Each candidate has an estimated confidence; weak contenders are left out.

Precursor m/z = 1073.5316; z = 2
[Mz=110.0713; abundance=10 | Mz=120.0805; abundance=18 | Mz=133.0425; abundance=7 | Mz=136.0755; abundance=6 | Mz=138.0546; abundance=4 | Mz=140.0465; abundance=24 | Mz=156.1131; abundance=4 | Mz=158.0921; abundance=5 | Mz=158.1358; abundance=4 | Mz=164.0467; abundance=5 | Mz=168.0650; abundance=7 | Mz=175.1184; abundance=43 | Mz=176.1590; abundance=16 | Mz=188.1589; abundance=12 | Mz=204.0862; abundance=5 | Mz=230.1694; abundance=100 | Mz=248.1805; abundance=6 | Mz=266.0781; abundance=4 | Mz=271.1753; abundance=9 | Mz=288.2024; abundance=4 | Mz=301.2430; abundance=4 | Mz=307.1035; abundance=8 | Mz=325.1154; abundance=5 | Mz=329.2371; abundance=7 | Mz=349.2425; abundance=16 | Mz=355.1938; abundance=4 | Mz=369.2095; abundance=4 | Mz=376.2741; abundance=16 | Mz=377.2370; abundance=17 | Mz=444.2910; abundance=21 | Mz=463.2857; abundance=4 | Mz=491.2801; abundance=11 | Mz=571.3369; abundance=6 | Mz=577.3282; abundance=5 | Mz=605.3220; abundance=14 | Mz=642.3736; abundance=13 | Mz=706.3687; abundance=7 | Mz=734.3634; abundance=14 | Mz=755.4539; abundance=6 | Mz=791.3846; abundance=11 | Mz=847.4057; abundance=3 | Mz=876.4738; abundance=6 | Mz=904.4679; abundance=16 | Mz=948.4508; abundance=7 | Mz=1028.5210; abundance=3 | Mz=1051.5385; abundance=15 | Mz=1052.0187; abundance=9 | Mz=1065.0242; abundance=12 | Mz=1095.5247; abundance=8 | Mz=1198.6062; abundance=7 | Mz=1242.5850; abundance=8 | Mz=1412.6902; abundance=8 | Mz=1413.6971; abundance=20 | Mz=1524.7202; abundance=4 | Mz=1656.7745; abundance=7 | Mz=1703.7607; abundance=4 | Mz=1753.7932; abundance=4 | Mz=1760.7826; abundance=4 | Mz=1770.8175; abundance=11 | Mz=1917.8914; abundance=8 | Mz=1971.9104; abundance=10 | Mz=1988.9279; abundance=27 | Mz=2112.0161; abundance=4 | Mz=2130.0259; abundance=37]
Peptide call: (tmt)-FNNEGLFFTC(cam)NEGVIR
Posterior probability: 0.99
Competing matches: none
Modified residues: a TMT 6/10/11-plex tag on the N-terminus and carbamidomethylation on C10; Chemical formula: C93[13C]4H145N24[15N]O28S; Precursor mass error: -1.4 ppm; Cleavages seen: 12 of 15; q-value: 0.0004; Protein match: Claudin (NEMVEDRAFT_v1g231702, A7REZ1); Position in protein: 42-57; Taxon: Nematostella vectensis
Interpreted peaks: Imm-F 120.0805 | Imm-C(cam) 133.0425 | y1-NH3 158.0921 | y1 175.1184 | tag ion 230.1694 | y2-NH3 271.1753 | y2 288.2024 | a1 349.2425 | b1 377.2370 | y4 444.2910 | a2 463.2857 | b2 491.2801 | a3 577.3282 | b3 605.3220 | a4 706.3687 | b4 734.3634 | b5 791.3846 | y7 847.4057 | a6 876.4738 | b6 904.4679 | y8 948.4508 | b7 1051.5385 | p-NH3 2+ 1065.0242 | y9 1095.5247 | b8 1198.6062 | y10 1242.5850 | y12 1412.6902 | y13-NH3 1524.7202

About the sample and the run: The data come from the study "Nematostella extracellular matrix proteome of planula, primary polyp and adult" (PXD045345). The sample was obtained from Nematostella vectensis. Sample details: material: decellularized mesoglea (extracellular matrix). The protein sample was treated with trypsin for digestion. The experiment used Q Exactive as its mass spectrometer.